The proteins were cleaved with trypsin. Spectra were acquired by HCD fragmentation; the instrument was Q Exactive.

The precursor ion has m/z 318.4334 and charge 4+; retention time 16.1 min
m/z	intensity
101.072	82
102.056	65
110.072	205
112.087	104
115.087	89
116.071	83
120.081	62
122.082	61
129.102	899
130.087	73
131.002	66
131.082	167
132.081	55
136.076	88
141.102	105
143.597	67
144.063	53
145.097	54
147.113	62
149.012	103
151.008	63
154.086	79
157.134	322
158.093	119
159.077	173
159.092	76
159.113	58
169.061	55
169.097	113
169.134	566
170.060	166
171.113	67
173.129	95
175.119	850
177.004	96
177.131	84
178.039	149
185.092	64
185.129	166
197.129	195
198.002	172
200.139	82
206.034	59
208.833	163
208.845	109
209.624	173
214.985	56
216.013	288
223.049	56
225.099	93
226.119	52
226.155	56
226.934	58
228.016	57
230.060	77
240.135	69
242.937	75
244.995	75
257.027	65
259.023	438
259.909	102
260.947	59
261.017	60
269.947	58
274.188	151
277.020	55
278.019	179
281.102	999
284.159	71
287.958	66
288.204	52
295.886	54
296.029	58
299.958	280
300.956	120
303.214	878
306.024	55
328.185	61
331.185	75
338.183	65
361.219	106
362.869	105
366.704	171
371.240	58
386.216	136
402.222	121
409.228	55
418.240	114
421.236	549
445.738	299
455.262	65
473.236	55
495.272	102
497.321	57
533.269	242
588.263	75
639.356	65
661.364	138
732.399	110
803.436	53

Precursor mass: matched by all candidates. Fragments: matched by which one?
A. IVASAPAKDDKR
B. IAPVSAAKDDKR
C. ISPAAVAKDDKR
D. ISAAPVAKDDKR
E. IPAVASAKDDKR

Choice B (IAPVSAAKDDKR).

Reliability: 99%
Labelled peaks: 112.087: Imm-R-NH3, 143.597: y(2)-NH3++, 157.134: a(2), 158.093: y(1)-NH3, 175.119: y(1), 185.129: b(2), 209.624: y(3)++, 284.159: int(PVS), 303.214: y(2), 331.185: y(5)++, 361.219: b(8)-NH3++, 362.869: y(10)+++, 366.704: y(6)++, 402.222: y(7)++, 418.240: y(3), 445.738: y(8)++, 495.272: y(9)++, 533.269: y(4), 661.364: y(5), 732.399: y(6), 803.436: y(7)